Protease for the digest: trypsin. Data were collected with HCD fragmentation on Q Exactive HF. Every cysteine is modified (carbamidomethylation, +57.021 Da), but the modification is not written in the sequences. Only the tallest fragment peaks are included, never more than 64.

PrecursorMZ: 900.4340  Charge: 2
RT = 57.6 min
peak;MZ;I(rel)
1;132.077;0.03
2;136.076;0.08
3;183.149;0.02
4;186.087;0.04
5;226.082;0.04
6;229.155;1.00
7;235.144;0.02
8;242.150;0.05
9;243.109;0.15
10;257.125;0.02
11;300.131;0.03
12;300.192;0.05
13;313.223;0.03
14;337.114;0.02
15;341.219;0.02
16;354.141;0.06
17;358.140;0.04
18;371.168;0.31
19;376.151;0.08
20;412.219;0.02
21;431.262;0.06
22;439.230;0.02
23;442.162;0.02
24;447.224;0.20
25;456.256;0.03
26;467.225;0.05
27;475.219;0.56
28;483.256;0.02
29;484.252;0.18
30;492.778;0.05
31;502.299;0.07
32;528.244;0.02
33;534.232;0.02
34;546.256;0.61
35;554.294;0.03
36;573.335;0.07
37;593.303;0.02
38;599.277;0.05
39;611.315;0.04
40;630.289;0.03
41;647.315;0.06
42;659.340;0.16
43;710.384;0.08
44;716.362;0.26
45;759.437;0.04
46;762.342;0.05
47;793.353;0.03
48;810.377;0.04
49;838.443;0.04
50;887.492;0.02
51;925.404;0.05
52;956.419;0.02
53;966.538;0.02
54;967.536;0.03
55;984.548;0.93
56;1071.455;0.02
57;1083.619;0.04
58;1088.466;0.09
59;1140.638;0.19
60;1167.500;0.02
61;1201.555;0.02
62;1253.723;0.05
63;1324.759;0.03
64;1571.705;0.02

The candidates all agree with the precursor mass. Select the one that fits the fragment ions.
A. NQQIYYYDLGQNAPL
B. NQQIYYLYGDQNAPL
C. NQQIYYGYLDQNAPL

It's A: NQQIYYYDLGQNAPL.

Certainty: very high
Identified fragments: 136.08 is immonium Y | 226.08 is b2-NH3 | 229.16 is y2 | 243.11 is b2 | 300.13 is internal GQN | 300.19 is y3 | 354.14 is b3-NH3 | 371.17 is b3 | 442.16 is internal YYD | 456.26 is a4 | 467.23 is b4-NH3 | 484.25 is b4 | 630.29 is b5-NH3 | 647.32 is b5 | 793.35 is b6-NH3 | 810.38 is b6 | 956.42 is b7-NH3 | 1088.47 is b8 | 1201.56 is b9 | 1571.71 is b13